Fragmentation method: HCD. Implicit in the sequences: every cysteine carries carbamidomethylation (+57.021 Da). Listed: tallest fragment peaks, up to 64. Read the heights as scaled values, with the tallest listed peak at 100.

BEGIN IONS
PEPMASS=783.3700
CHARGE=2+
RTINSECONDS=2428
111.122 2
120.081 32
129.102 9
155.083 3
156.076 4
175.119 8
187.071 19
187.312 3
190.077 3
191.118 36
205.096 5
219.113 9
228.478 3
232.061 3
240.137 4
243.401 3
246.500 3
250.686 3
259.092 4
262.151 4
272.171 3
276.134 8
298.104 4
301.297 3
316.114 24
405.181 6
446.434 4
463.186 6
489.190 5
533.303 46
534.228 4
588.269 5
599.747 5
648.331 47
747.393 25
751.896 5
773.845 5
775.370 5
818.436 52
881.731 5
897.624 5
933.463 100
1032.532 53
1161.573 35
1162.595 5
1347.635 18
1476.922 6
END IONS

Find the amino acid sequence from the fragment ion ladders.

Neutral mass 1564.725 Da (precursor m/z 783.3700, 2+).

y series from the C-terminal end, starting value H2O + H+ (19.018):
y1 175.119: +156.101 = R
y2 262.151: +87.032 = S
y? 533.303: +271.152 = an unread stretch
y? 648.331: +115.028 = D
y? 747.393: +99.062 = V
y? 818.436: +71.043 = A
y? 933.463: +115.027 = D
y? 1032.532: +99.069 = V
y? 1161.573: +129.041 = E
y? 1347.635: +186.062 = a gap, perhaps W, or A + D, or E + G
MH+ exceeds the last y ion by 218.10, corresponding to a gap, perhaps A + F

b series, N-terminal end first, starting from the mass of a proton (1.007):
b2 219.113: +218.106 = a gap, perhaps A + F
b3 276.134: +57.021 = G
b4 405.181: +129.047 = E

What the steps support is [gap 218.106]GEEVDAVD[gap 271.152]SR; they leave the rest open.

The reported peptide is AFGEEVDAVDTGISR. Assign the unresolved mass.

218.106: AF, 218.106 by calculation
271.152: TGI, 271.153 by calculation
The whole peptide comes to 1564.737 Da, against 1564.725 measured.

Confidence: 0.90
Peak identities:
mz,ion
120.081,imm. F
175.119,y1
187.071,internal GE
191.118,a2
205.096,internal FG
219.113,b2
259.092,internal EE
262.151,y2
276.134,b3
298.104,internal GEE-18
316.114,internal GEE
405.181,b4
463.186,internal FGEE
533.303,y5
648.331,y6
747.393,y7
818.436,y8
933.463,y9
1032.532,y10
1161.573,y11
1347.635,y13